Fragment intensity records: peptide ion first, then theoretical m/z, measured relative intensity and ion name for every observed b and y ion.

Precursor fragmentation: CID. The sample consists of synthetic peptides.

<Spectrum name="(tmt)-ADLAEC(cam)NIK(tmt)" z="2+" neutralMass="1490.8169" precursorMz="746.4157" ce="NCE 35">
<mz_array>301.207 376.276 416.234 489.360 529.318 600.355 603.403 729.398 763.433 889.429 892.476 963.513 1003.472 1076.597 1116.556 1191.624</mz_array>
<intensity_array>0.12 0.37 0.88 0.13 0.23 0.27 0.13 0.37 0.34 0.11 0.26 0.38 0.27 1.00 0.32 0.24</intensity_array>
<label>"b1" "y1" "b2" "y2" "b3" "b4" "y3" "b5" "y4" "b6" "y5" "y6" "b7" "y7" "b8" "y8"</label>
</Spectrum>

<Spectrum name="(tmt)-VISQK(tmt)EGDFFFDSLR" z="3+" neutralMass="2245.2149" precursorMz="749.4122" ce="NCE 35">
<mz_array>329.239 375.235 442.323 490.262 507.839 529.355 572.361 600.871 637.330 657.413 658.385 731.919 784.399 795.412 805.453 859.441 878.987 902.957 931.467 936.501 959.499 980.017 1014.671 1036.559 1046.494 1103.516 1232.558 1717.875</mz_array>
<intensity_array>0.09 0.34 0.05 0.01 0.06 0.02 0.20 0.04 0.02 0.06 0.59 0.07 0.03 0.04 0.15 0.02 0.08 0.13 0.32 1.00 0.30 0.13 0.01 0.10 0.35 0.07 0.02 0.01</intensity_array>
<label>"b1" "y3" "b2" "y4" "b5^2+" "b3" "b6^2+" "b7^2+" "y5" "b4" "b8^2+" "b9^2+" "y6" "y11^2+" "b10^2+" "y12^2+" "b11^2+" "y13^2+" "y7" "b12^2+" "y14^2+" "b13^2+" "b5" "b14^2+" "y8" "y9" "y10" "y12"</label>
</Spectrum>

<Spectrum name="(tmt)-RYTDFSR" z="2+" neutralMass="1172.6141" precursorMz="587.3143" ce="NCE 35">
<mz_array>175.119 262.151 313.151 383.208 386.271 409.219 456.742 500.258 524.246 549.335 650.382 765.409 788.357 912.478 999.510</mz_array>
<intensity_array>0.07 0.02 0.01 0.09 0.05 0.90 0.04 0.07 0.04 0.11 0.01 1.00 0.11 0.01 0.07</intensity_array>
<label>"y1" "y2" "y5^2+" "b4^2+" "b1" "y3" "b5^2+" "b6^2+" "y4" "b2" "b3" "b4" "y6" "b5" "b6"</label>
</Spectrum>

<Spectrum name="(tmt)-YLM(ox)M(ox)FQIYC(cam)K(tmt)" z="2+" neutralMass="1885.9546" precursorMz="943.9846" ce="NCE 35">
<mz_array>393.234 506.318 536.306 699.370 812.454</mz_array>
<intensity_array>0.50 0.50 0.50 1.00 0.50</intensity_array>
<label>"b1" "b2" "y2" "y3" "y4"</label>
</Spectrum>

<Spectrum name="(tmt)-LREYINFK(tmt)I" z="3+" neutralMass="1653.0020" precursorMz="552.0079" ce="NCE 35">
<mz_array>245.184 250.181 314.703 343.254 375.739 396.234 432.281 452.776 489.360 499.355 509.798 583.332 628.398 636.428 656.385 750.471 761.961 791.461 863.555 904.545 1018.588 1026.619 1155.661 1165.657</mz_array>
<intensity_array>0.01 0.07 0.12 0.04 0.03 0.14 0.01 0.12 0.37 0.39 0.34 0.12 0.01 0.28 0.05 1.00 0.09 0.03 0.04 0.04 0.05 0.05 0.03 0.03</intensity_array>
<label>"y2^2+" "b2^2+" "b3^2+" "b1" "y4^2+" "b4^2+" "y5^2+" "b5^2+" "y2" "b2" "b6^2+" "b7^2+" "b3" "y3" "y8^2+" "y4" "b8^2+" "b4" "y5" "b5" "b6" "y6" "y7" "b7"</label>
</Spectrum>